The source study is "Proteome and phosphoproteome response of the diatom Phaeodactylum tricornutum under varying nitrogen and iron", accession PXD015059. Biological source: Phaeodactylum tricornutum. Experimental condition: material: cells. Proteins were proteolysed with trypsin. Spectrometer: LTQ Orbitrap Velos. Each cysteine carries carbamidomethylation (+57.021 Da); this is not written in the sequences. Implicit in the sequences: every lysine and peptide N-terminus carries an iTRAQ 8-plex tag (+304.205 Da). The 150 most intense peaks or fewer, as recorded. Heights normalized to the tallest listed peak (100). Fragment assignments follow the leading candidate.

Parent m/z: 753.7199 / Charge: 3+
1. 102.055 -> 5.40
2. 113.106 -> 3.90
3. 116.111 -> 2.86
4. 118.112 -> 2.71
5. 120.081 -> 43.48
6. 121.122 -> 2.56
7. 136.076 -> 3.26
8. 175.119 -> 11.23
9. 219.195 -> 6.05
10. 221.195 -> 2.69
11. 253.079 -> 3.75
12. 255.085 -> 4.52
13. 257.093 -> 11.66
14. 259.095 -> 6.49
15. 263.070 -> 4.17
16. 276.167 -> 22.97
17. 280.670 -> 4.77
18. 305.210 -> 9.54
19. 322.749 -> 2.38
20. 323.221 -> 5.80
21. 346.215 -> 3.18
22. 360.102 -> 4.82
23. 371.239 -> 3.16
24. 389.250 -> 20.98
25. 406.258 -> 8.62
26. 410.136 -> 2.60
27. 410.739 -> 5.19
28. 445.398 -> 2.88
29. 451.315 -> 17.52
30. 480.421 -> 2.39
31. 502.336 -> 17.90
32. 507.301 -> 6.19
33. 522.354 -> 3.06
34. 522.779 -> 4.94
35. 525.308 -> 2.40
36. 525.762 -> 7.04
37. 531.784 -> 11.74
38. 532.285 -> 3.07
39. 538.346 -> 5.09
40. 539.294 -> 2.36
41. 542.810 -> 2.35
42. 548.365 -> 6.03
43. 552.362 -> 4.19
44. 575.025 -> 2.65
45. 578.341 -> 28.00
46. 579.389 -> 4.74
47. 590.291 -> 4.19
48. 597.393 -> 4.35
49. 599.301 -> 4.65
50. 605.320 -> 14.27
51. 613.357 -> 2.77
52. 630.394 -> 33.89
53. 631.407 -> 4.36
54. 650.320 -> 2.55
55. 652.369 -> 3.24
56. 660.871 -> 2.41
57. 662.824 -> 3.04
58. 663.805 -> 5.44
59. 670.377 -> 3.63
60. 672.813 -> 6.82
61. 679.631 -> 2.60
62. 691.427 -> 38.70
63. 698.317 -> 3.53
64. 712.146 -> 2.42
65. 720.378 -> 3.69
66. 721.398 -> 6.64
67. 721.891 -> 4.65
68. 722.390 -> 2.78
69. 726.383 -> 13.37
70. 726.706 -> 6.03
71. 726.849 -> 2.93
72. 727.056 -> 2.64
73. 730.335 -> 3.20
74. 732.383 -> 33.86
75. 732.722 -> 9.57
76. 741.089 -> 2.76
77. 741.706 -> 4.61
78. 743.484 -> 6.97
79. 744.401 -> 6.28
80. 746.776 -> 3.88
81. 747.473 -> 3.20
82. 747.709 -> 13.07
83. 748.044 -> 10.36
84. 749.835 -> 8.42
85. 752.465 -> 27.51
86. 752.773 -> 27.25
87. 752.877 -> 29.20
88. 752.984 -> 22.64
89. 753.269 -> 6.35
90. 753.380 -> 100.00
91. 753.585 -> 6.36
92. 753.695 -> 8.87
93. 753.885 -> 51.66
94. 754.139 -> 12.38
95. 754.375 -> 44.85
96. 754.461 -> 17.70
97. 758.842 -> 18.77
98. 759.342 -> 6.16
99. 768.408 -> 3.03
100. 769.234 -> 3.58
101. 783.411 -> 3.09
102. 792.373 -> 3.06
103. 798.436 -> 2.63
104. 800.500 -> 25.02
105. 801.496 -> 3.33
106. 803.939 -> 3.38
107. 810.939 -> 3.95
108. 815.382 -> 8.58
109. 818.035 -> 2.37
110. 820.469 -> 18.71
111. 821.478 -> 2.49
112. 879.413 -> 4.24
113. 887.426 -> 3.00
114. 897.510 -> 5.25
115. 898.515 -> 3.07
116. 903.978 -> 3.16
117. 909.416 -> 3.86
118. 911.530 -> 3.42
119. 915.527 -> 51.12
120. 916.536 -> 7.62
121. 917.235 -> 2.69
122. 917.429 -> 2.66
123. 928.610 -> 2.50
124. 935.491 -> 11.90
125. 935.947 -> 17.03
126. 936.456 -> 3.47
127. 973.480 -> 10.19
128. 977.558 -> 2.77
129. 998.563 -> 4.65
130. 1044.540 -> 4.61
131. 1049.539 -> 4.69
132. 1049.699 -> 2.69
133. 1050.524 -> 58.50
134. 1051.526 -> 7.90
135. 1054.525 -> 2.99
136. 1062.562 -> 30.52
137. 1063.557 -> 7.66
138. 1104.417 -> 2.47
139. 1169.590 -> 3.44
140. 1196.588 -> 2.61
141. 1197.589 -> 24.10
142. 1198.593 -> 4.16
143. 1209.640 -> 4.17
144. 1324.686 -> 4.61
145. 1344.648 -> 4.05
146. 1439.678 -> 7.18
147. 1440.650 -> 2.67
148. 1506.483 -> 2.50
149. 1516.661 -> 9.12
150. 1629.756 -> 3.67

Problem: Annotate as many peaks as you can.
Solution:
y1	175.119
y2	276.167
y3	389.250
y4	502.336
y5	630.394
y6	743.484
y7	800.500
y8	915.527
y9	1062.562
y9++	531.784
y10	1209.640
y10++	605.320
y11++	662.824
y12	1439.678
b1	406.258
b2	507.301
b3	578.341
b4	691.427
b5	820.469
b6	935.491
b7	1050.524
b8	1197.589
b9	1344.648
b11	1516.661
b12	1629.756
y3-H2O	371.239
y5-NH3	613.357
y8-H2O	897.510
y9-CH4SO	998.563
y9-H2O	1044.540
y9-H2O++	522.779
a8	1169.590
precursor-CH4SO+++	732.383
precursor-H2O+++	747.709
internal M(ox)D	263.070
internal EDD	360.102
internal DFM(ox)	410.136
immonium E	102.055
intact tag	305.210
tag reporter	113.106
tag reporter	116.111
tag reporter	118.112
tag reporter	121.122
y9++ isotope	532.285
precursor-CH4SO+++ isotope	732.722
precursor-H2O+++ isotope	748.044
y7 isotope	801.496
b5 isotope	821.478
y8-H2O isotope	898.515
y8 isotope	916.536
b7 isotope	1051.526
y9 isotope	1063.557
b8 isotope	1198.593

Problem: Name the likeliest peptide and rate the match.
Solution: TTAIEDDFM(ox)DGLQLLTR
Est. probability: 0.99

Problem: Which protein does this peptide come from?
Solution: ATPase dynein-related AAA domain-containing protein (PTTT1_LOCUS49650, A0A8J9X9P3), residues 173 to 189.